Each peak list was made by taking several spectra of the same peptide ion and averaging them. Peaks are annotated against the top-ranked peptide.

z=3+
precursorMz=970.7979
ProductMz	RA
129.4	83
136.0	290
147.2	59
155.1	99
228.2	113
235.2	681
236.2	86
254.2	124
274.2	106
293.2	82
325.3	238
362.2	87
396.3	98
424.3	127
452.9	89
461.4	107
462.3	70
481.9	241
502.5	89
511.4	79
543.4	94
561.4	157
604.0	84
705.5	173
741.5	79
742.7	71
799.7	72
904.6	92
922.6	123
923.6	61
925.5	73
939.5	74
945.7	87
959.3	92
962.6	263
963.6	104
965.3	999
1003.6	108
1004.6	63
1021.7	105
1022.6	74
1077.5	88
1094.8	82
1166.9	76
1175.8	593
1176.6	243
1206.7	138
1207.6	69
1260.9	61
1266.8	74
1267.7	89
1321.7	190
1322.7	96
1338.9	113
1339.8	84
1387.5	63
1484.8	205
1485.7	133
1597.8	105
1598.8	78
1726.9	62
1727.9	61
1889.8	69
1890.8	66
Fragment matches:
  136.0 immonium Y
  147.2 y1
  235.2 b2
  274.2 b3-H2O
  481.9 y9++
  502.5 b10-H2O++
  511.4 b10++
  543.4 b6-H2O
  561.4 b6
  604.0 y11++
  705.5 y7
  741.5 b8-H2O
  799.7 y14++
  904.6 b9-H2O
  922.6 b9
  923.6 b9 iso1
  925.5 y25+++
  945.7 y16++
  962.6 y9
  963.6 y9 iso1
  965.3 parent-H2O+++
  1003.6 b10-H2O
  1004.6 b10-H2O iso1
  1021.7 b10
  1022.6 b10 iso1
  1077.5 y10
  1094.8 b19-H2O++
  1175.8 y20++
  1206.7 y11
  1207.6 y11 iso1
  1260.9 y22++
  1321.7 y12
  1322.7 y12 iso1
  1338.9 y24++
  1387.5 y25++
  1484.8 y13
  1485.7 y13 iso1
  1597.8 y14
  1598.8 y14 iso1
  1726.9 y15
  1727.9 y15 iso1
  1889.8 y16
  1890.8 y16 iso1
Matches:
- HPGVAVPTYVYELYDEDTRPGSTSEK, almost certain
Calculated mass: 2909.3719 Da | Bonds covered: 15 of 25 | Order not fixed by the main ion series: G3-V4, A5-V6, P7-Y9, T18-R19, P20-E25

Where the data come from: The sample was sourced from Zea mays. Fragmentation mode: HCD. Fragment masses are of low resolution, good to about 0.5 m/z.